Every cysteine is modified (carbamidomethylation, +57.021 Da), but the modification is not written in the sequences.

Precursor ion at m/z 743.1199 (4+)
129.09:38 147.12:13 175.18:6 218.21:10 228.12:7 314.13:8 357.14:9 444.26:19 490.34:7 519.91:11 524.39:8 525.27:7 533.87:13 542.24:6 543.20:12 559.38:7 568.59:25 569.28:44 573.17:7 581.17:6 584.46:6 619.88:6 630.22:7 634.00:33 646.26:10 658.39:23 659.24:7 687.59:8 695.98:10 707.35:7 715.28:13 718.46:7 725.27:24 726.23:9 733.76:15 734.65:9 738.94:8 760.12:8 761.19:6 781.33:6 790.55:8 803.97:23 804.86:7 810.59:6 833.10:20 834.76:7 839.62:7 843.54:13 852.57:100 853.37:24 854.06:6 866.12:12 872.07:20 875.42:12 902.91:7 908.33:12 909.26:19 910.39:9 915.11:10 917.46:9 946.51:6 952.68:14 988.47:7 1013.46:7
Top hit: VKEPSHDTTAAEPSEVEESATSKDLLAK
Probability: 0.99
PTMs: none
Formula: C125H205N33O50
Calculated mass: 2968.4513 Da
Matched intensity: 54%
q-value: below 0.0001
Protein: Ubiquitin carboxyl-terminal hydrolase 28 (Usp28, Q5I043)
Position in protein: 63-90
Peak identities:
129.09 38 y1-H2O
147.12 13 y1
175.18 6 n/a
218.21 10 y2
228.12 7 b2
314.13 8 y3-NH3
357.14 9 b3
444.26 19 y4
490.34 7 n/a
519.91 11 n/a
524.39 8 n/a
525.27 7 n/a
533.87 13 b10^2+
542.24 6 y5-NH3
543.20 12 n/a
559.38 7 y5
568.59 25 n/a
569.28 44 b11^2+
573.17 7 n/a
581.17 6 n/a
584.46 6 n/a
619.88 6 n/a
630.22 7 n/a
634.00 33 b12^2+
646.26 10 y12^2+ or b18^3+
658.39 23 n/a
659.24 7 n/a
687.59 8 y6
695.98 10 y13^2+
707.35 7 n/a
715.28 13 n/a
718.46 7 n/a
725.27 24 n/a
726.23 9 n/a
733.76 15 n/a
734.65 9 n/a
738.94 8 n/a
760.12 8 n/a
761.19 6 n/a
781.33 6 b15-H2O^2+
790.55 8 b15^2+
803.97 23 y15^2+
804.86 7 n/a
810.59 6 n/a
833.10 20 n/a
834.76 7 n/a
839.62 7 n/a
843.54 13 y16-H2O^2+
852.57 100 y16^2+
853.37 24 n/a
854.06 6 n/a
866.12 12 n/a
872.07 20 y25^3+
875.42 12 y8
902.91 7 n/a
908.33 12 n/a
909.26 19 n/a
910.39 9 n/a
915.11 10 y26^3+
917.46 9 y17^2+
946.51 6 y9
952.68 14 y18^2+
988.47 7 n/a
1013.46 7 n/a

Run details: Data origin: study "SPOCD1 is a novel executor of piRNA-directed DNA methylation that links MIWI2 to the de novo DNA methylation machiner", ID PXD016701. Biological source: Mus musculus. Sample conditions: material: foetal testis; time: embryonic day 16.5; genotype: Spocd1 HA-tagged (Spocd1HA/+); treatment: benzonase; extract: anti-HA immunoprecipitation. Digested with trypsin. MS instrument: Orbitrap Fusion Lumos | fragmentation: HCD. Expect fragment mass errors of up to 0.5 m/z.